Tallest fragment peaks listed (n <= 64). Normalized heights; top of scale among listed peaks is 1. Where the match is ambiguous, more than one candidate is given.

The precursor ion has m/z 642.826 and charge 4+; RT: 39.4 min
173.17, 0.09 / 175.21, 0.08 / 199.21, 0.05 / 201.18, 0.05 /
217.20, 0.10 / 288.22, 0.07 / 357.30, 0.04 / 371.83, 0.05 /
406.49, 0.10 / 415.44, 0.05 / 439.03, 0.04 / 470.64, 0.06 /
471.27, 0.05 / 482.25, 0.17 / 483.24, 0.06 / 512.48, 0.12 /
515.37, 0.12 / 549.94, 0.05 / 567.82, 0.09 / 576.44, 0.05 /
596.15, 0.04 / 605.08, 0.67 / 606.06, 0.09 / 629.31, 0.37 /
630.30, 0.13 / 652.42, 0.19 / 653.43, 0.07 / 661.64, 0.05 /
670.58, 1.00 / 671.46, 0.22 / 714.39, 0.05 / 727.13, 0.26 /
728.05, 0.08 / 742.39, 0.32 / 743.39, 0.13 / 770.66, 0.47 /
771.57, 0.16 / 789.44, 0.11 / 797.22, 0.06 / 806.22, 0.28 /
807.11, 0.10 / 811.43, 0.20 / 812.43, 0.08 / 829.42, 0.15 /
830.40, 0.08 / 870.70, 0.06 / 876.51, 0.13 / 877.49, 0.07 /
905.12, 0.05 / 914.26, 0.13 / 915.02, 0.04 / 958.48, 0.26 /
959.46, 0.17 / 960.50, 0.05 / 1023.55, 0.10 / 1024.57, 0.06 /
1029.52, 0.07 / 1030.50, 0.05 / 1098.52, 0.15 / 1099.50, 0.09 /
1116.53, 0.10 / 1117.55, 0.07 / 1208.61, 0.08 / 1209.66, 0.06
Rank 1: [-17.0265]-QRVDFLSEASIMGQFSHHNIIR - 99%
Modified residues: cyclisation to pyroglutamate on the N-terminus
Calculated mass: 2567.2703 Da
Explained intensity: 80%
Backbone bonds with an ion: 18 of 21
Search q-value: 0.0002
Neutral mass: 2567.275 Da
Interpreted peaks: 670.58 -> y11^2+; 605.08 -> y10^2+; 770.66 -> y13^2+; 629.31 -> b5; 742.39 -> b6; 806.22 -> y14^2+; 958.48 -> b8; 727.13 -> y12^2+; 811.43 -> b7-18; 652.42 -> y5; 959.46 -> b8 isotope; 482.25 -> b4; 829.42 -> b7; 1098.52 -> b10-18; 630.30 -> b5 isotope; 876.51 -> y7; 743.39 -> b6 isotope; 914.26 -> y16^2+; 515.37 -> y4; 512.48 -> y8^2+; 789.44 -> y6; 1116.53 -> b10; 1023.55 -> y8; 1208.61 -> y10; 830.40 -> b7 isotope; 175.21 -> y1; 288.22 -> y2; 1029.52 -> b9; 653.43 -> y5 isotope; 877.49 -> y7 isotope; 1117.55 -> b10 isotope; 483.24 -> b4 isotope; 870.70 -> y15^2+; 1209.66 -> y10 isotope; 1024.57 -> y8 isotope; 415.44 -> b7^2+; 576.44 -> y9^2+; 371.83 -> b6^2+; 714.39 -> a6; 201.18 -> y3^2+; 905.12 -> y16-18^2+; 1030.50 -> b9 isotope

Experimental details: Sampled organism(s): Mus musculus. Cleavage enzyme: trypsin. These are HCD spectra acquired on Orbitrap Fusion Lumos. Fragment m/z values are accurate only to about 0.5.